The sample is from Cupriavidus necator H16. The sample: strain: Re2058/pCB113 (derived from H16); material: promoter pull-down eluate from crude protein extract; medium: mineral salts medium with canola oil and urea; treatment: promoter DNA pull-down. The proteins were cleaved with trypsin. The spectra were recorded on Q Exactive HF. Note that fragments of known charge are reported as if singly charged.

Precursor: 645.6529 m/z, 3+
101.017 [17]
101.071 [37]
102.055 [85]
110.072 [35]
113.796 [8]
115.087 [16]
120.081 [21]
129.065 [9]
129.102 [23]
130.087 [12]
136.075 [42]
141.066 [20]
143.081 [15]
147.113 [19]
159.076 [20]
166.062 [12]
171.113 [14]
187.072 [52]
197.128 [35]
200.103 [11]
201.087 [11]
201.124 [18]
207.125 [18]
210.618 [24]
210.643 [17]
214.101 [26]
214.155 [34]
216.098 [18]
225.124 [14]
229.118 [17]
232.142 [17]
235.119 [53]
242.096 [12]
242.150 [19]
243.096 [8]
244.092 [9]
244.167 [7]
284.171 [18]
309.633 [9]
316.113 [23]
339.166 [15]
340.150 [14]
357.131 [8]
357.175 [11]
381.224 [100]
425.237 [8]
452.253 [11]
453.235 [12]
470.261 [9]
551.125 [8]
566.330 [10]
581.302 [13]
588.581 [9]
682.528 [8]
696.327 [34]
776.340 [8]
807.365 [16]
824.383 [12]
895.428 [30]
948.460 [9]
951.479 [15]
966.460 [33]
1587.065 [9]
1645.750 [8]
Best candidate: QLDLLGEEAAAQDAEPHK [99%]
Modified residues: none
Formula: C82H131N23O31
Intensity explained: 72%
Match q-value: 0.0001
Source protein: ATPase (H16_A2973, Q0K7H2)
Precursor neutral mass: 1933.937 Da
Order taken from the database: Q1-L2, L5-A9, A14-E15
Peak assignments: 147.11 y_1 | 284.17 y_2 | 381.22 y_3 | 581.30 y_5 | 696.33 y_6 | 824.38 y_7 | 895.43 y_8 | 966.46 y_9 | 242.15 b_2 | 357.18 b_3 | 470.26 b_4 | 129.10 y_1-H2O | 130.09 y_1-NH3 | 807.37 y_7-NH3 | 948.46 y_9-H2O | 225.12 b_2-NH3 | 339.17 b_3-H2O | 340.15 b_3-NH3 | 452.25 b_4-H2O | 453.24 b_4-NH3 | 951.48 b_9-H2O | 101.07 a_1 | 214.16 a_2 | 115.09 internal-AA-CO | 143.08 internal-AA | 159.08 internal-GE-CO | 171.11 internal-LG | 187.07 internal-GE | 200.10 internal-AQ | 201.09 internal-EA | 201.12 internal-LD-CO | 207.13 internal-PH-CO | 216.10 internal-QD-CO | 229.12 internal-LD | 235.12 internal-PH | 244.09 internal-QD | 316.11 internal-GEE | 102.06 imm E | 110.07 imm H